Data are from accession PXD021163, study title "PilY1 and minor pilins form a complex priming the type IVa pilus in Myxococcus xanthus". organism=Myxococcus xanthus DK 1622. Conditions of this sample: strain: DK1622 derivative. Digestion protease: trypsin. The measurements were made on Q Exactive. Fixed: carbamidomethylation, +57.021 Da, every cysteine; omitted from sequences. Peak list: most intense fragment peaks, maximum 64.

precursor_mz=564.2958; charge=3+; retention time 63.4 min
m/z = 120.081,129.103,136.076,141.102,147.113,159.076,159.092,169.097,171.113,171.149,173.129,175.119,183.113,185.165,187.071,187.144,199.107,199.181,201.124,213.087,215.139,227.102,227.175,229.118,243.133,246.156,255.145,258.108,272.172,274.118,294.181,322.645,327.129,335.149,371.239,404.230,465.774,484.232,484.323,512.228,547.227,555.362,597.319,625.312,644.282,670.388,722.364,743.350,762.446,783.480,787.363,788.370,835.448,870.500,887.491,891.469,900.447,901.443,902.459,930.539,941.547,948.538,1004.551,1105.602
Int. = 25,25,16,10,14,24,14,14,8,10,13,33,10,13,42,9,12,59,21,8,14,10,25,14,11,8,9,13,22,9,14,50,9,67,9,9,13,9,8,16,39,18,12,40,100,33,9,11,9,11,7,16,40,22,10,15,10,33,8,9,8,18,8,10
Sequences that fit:
  LTCHLPLIVPPDCR (high)
Calculated mass: 1689.8695 Da
Error: -2.3 ppm
Taxon: Myxococcus xanthus
Order not shown by the fragments: L1-T2, C3-H4, P11-D12
Peak identities: y1 at 175.119 | a2 at 187.144 | b2 at 215.139 | y4²⁺ at 274.118 | int. VPP at 294.181 | y5²⁺ at 322.645 | y2 at 335.149 | a4 at 484.232 | b4 at 512.228 | y4 at 547.227 | a5 at 597.319 | b5 at 625.312 | y5 at 644.282 | b6 at 722.364 | y6 at 743.350 | b7 at 835.448 | b8 at 948.538
Probable second peptide in the scan: DAASLDALVPR, 2+, precursor 564.31. Ions: b2 at 187.071 | b3 at 258.108 | y2 at 272.172 | y3 at 371.239 | y4 at 484.323 | y5 at 555.362 | y6 at 670.388 | y8 at 870.500 | y9 at 941.547